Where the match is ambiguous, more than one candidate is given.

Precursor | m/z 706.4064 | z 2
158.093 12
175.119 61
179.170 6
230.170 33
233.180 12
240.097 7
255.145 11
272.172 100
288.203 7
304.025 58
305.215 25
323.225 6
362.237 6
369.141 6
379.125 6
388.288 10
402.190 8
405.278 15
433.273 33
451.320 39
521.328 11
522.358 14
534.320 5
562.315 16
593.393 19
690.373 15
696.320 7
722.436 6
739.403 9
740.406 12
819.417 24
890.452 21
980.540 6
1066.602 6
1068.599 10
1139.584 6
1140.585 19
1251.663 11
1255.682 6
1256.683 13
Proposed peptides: {"[TMTpro]-QEQEAAK[TMTpro]": 0.99}
PTMs: a TMTpro tag on the N-terminus and a TMTpro tag on K7 | Precursor mass error: +1.3 ppm | Explained intensity: 33% | From protein: Cysteine--tRNA ligase, cytoplasmic (Cars1, A6HYC6) | Species: Rattus norvegicus | Neutral mass: 1410.798 Da
Peak annotations: 451.320: y1; 522.358: y2; 593.393: y3; 722.436: y4; 433.273: b1; 562.315: b2; 690.373: b3; 819.417: b4; 890.452: b5; 405.278: a1; 534.320: a2; 305.215: cleaved tag

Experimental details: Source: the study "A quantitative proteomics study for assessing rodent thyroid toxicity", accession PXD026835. The sample was obtained from Rattus norvegicus. Enzyme used for proteolysis: trypsin. Spectra were acquired by HCD fragmentation; the instrument was Q Exactive HF.